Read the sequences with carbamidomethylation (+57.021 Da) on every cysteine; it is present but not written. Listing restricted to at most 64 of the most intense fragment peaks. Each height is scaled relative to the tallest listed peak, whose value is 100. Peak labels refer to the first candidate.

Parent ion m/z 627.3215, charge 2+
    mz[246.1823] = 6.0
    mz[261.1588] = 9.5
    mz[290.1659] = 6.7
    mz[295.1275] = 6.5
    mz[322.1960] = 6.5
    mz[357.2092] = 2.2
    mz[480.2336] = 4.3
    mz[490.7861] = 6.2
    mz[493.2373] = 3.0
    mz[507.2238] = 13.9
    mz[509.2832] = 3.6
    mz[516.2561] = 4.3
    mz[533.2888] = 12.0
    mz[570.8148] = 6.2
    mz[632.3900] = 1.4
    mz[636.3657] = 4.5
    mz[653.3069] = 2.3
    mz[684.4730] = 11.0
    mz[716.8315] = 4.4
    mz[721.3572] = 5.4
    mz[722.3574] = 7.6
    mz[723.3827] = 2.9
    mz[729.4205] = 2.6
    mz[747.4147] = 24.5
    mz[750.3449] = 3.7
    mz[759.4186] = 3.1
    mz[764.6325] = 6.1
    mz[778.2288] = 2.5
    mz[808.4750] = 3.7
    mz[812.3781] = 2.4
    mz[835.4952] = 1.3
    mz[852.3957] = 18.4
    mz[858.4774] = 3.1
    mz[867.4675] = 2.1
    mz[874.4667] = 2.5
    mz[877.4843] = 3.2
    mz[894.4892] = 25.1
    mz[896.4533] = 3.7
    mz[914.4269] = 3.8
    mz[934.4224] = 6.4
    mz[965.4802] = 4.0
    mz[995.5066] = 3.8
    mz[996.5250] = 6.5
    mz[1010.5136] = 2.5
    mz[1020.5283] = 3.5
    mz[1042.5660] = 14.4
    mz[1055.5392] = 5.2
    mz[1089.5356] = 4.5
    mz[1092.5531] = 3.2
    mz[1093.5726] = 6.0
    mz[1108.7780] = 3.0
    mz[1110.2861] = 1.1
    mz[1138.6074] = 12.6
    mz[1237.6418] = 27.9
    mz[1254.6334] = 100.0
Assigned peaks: 533.29 -> y4; 747.41 -> y5 +K[hydroxyisobutyryl]; 894.49 -> y6 +F; 1138.61 -> y8 +PF; 507.22 -> b4; 721.36 -> b5 +K[hydroxyisobutyryl]; 852.40 -> b6 +M; 965.48 -> b7 +L; 516.26 -> y4-NH3
Match: DPFFK[hydroxyisobutyryl]MLNR [90%]
Modifications: hydroxyisobutyrylation on K5
Chemical formula: C58H88N14O15S
Monoisotopic mass: 1252.6274 Da
Error: +0.8 ppm
Species: Mus musculus
Observed mass: 1252.628 Da
Order not fixed by the main ion series: P2-F3, N8-R9

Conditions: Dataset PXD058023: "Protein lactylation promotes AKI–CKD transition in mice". Derived from Mus musculus. The digesting enzyme was trypsin. The mass spectrometer used for acquisition was timsTOF Pro. Fragment peaks have been charge-reduced to 1+ wherever their charge could be determined.